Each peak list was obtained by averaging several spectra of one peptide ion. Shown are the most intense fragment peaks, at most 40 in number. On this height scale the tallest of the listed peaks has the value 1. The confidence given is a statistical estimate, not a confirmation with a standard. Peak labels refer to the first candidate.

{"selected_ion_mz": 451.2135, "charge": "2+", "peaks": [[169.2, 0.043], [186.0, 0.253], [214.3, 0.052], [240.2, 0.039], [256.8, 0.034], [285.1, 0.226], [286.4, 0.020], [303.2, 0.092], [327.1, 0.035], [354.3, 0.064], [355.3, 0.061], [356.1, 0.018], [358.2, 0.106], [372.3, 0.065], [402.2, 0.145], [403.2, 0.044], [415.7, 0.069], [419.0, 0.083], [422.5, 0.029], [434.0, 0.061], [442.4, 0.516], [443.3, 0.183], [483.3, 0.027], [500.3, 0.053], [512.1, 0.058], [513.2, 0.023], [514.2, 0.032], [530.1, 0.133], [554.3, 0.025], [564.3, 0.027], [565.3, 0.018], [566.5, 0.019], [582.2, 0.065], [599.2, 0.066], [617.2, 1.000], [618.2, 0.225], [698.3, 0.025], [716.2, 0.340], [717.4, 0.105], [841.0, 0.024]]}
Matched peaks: 303.2 = y2 +M[+15.9949]H; 402.2 = y3 +V; 530.1 = y4 +Q; 617.2 = y5 +S; 716.2 = y6 +V; 415.7 = y7²⁺ +N; 186.0 = b2 +AN; 285.1 = b3 +V; 372.3 = b4 +S; 500.3 = b5 +Q; 698.3 = y6-H2O; 169.2 = b2-NH3; 354.3 = b4-H2O; 483.3 = b5-NH3; 582.2 = b6-NH3; 442.4 = precursor-H2O²⁺; 403.2 = y3 M+1; 618.2 = y5 M+1
Likeliest peptide: ANVSQVM[+15.9949]H 0.99
Modified residues: oxidation on M7; Theoretical neutral mass: 900.4124 Da; Matched intensity: 75%; Bonds covered: 6 of 7; Protein match: Ribose-phosphate pyrophosphokinase (prs, P0A717); Residues: 199-206; Species: Escherichia coli; Residues the ladder does not order: M7-H8

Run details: The sample material stems from Escherichia coli. The technique used to fragment the peptides was CID. Fragment m/z values are accurate only to about 0.5.